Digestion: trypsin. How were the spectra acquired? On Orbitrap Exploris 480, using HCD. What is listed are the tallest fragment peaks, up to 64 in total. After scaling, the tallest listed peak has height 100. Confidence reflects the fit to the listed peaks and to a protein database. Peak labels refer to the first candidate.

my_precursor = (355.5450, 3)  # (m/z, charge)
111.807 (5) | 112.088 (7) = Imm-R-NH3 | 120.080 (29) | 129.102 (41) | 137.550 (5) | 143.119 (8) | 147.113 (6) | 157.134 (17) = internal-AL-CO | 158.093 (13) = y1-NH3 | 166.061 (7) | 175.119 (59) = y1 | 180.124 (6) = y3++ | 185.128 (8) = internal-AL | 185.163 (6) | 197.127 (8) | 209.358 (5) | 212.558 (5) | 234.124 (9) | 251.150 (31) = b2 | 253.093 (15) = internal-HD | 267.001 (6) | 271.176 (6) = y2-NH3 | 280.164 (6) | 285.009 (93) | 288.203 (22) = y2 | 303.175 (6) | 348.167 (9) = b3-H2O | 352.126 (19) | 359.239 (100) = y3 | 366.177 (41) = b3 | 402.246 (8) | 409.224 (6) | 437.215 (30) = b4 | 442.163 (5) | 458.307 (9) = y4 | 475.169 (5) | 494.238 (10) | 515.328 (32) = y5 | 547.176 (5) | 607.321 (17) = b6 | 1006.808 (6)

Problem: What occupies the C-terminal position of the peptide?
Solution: It is arginine (R).

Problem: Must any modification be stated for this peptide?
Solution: No, none.

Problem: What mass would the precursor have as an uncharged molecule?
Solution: 1063.613 Da, calculated as (m/z − 1.00728) × 3.

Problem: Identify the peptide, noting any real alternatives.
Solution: LHDALGVAIR
ID confidence: 0.99

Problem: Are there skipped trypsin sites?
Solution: No site was missed.

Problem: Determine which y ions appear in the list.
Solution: y1, y2, y3, y4 and y5.

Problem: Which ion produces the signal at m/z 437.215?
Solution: Peak at m/z 437.215, assigned b4: the first 4 residues (LHDA), charge 1+.

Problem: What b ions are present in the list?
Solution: b2, b3, b4 and b6.